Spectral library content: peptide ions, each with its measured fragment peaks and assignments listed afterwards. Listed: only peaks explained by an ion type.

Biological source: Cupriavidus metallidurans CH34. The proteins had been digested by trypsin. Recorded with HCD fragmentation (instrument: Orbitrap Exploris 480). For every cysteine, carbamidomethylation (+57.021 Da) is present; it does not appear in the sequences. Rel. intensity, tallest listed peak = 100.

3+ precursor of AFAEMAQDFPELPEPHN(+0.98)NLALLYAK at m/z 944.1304
199.108 12 PE-CO internal
200.102 12 AQ internal
201.086 56 AE internal
203.086 12 MA internal
218.150 31 y(2)
219.112 100 b(2)
227.101 62 PE internal
235.116 13 PH internal
244.092 20 QD internal
245.128 11 FP internal
261.088 12 EM internal
290.150 43 b(3)
315.130 33 AQD internal
332.128 13 AEM internal
340.187 47 PEL internal
381.213 24 y(3)
403.163 17 AEMA internal
419.192 32 b(4)
627.847 31 y(11)(2+)
740.894 21 y(13)(2+)
797.433 14 y(14)(2+)
905.536 20 y(8)
910.480 26 y(16)(2+)
984.010 13 y(17)(2+)
1020.567 19 y(9)
1254.676 48 y(11)
1480.774 68 y(13)
1819.940 15 y(16)
Est. probability: 0.90
Runners-up: AFAEMAQDFPELPEPHNN(+0.98)LALLYAK	0.10

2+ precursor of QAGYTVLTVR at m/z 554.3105
136.076 100 immonium Y
172.108 27 a(2)
175.119 58 y(1)
182.092 22 b(2)-H2O
183.114 14 TV-H2O internal
201.122 25 TV internal
215.141 12 LT internal
358.209 16 y(3)-NH3
375.234 16 y(3)
488.319 34 y(4)
545.305 34 precursor-H2O(2+)
587.390 27 y(5)
688.431 51 y(6)
908.521 44 y(8)
979.571 18 y(9)
Est. probability: 0.99

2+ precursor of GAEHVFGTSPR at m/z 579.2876
129.066 7 b(2)
175.119 42 y(1)
209.140 16 HV-CO internal
237.135 14 HV internal
249.098 11 EH-H2O internal
255.145 16 y(2)-NH3
267.108 14 EH internal
272.172 7 y(2)
342.178 3 y(3)-NH3
359.203 4 y(3)
367.171 25 a(4)
395.167 37 b(4)
450.737 15 y(8)(2+)
466.241 18 a(5)
494.235 16 b(5)
517.272 28 y(5)
646.328 3 y(6)-H2O
647.316 4 y(6)-NH3
664.340 100 y(6)
763.410 58 y(7)
900.466 13 y(8)
Est. probability: 0.99